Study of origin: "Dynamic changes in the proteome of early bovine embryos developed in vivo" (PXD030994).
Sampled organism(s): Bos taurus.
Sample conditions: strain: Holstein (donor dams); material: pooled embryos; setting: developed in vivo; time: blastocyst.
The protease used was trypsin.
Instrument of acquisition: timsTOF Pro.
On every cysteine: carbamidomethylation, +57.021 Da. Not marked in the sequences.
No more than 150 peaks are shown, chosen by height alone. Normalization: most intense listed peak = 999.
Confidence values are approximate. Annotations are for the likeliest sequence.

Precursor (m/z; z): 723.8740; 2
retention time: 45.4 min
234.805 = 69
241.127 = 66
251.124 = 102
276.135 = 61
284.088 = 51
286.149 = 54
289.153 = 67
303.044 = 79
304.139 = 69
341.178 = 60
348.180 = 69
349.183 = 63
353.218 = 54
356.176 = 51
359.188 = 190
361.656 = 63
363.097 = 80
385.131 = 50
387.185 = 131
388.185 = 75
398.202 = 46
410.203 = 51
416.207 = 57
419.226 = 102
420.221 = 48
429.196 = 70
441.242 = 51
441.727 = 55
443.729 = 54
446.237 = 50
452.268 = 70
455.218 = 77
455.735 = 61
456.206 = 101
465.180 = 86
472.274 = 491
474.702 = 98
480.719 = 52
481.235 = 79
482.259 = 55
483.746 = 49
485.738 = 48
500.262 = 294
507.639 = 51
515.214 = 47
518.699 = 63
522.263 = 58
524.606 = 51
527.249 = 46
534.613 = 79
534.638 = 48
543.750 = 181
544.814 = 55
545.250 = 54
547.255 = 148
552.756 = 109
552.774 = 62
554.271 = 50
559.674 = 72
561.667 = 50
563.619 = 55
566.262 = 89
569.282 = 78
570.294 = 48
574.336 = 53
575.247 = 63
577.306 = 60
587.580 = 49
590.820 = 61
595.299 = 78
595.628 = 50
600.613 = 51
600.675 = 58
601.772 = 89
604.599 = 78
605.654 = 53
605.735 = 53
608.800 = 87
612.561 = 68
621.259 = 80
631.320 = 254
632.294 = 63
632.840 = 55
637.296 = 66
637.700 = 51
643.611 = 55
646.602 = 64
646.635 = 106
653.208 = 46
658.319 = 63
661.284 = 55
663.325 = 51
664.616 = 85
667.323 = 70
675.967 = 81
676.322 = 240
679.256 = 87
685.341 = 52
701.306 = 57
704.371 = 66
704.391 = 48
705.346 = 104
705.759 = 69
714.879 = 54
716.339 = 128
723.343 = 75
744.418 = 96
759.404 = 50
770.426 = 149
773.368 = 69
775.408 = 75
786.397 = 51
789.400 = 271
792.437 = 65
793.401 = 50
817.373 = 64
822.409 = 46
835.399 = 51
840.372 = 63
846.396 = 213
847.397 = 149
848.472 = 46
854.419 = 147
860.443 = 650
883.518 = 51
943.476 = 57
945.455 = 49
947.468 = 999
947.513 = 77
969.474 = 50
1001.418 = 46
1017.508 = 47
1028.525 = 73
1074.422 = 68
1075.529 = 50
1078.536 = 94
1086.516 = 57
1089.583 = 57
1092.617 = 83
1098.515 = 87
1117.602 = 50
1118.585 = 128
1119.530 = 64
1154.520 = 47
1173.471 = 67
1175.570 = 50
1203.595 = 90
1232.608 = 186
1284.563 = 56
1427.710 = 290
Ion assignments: 348.180 (y3+); 419.226 (y4+); 676.322 (y6+); 789.400 (y7+); 860.443 (y8+); 947.468 (y9+); 1232.608 (y12+); 667.323 (y13++); 387.185 (b4+); 500.262 (b5+); 1028.525 (b10+); 658.319 (y6-H2O+); 522.263 (y10-NH3++); 482.259 (b5-H2O+); 569.282 (b6-H2O+); 359.188 (a4+); 472.274 (a5+); 714.879 (parent-H2O++); 388.185 (b4+ isotope)
Top candidate: ITDGLSALQEASNK
Probability: 99%
Modified residues: none
Elemental formula: C60H103N17O24
Precursor error: -1.9 ppm
Backbone bonds with an ion: 9 of 13
From protein: Structural maintenance of chromosomes protein (SMC2, F1MY41)
Position in protein: 355-368
Protein's organism: Bos taurus
Neutral mass: 1445.733 Da
Order not shown by the fragments: D3-G4, Q9-E10, S12-K14